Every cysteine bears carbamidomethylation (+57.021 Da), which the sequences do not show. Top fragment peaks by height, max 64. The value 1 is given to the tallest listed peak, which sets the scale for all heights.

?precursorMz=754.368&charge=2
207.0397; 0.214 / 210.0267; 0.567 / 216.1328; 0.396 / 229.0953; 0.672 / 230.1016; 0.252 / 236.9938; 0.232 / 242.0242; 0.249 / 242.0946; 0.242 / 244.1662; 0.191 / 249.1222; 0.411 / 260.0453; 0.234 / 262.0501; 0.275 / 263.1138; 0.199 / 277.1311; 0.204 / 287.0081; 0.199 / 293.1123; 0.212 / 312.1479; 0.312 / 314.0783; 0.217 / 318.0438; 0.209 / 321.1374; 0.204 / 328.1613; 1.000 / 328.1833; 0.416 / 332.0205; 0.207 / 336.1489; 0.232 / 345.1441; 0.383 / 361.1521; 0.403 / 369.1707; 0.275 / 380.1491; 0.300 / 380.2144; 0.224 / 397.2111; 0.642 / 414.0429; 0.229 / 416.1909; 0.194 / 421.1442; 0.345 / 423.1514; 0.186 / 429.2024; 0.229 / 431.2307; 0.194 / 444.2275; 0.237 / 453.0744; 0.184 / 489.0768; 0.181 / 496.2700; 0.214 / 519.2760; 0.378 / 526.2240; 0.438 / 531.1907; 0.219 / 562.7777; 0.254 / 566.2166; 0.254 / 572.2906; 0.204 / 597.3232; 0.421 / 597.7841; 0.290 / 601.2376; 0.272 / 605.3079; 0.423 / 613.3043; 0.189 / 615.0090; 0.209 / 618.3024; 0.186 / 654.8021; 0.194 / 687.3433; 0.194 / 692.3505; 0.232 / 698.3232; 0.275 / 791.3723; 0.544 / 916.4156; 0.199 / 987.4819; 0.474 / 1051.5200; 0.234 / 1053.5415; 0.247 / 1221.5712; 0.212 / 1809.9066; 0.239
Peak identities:
229.10  b2
328.16  b3
605.31  y5
791.37  y7
1051.52  y9
Best candidate: NNVEFLGEDTIEK
Probability correct: 0.90
Modifications: none
Theoretical neutral mass: 1506.7202 Da
Cleavages seen: 5 of 12
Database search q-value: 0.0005
Neutral mass: 1506.721 Da
Stretches of unproven order: F5-L6, G7-E8, D9-K13

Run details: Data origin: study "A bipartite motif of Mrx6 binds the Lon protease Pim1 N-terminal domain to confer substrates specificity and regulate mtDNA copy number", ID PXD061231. Sample from Saccharomyces cerevisiae. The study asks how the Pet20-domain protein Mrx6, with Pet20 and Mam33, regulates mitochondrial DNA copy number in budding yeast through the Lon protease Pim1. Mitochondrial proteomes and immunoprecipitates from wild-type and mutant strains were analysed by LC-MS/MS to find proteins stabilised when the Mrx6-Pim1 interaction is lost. The sample: material: mitochondria. Proteins were subjected to digestion with trypsin. The experiment used impact II as its mass spectrometer. These are deconvoluted peaks, so an ion of higher charge, the precursor included, can appear at its 1+ m/z.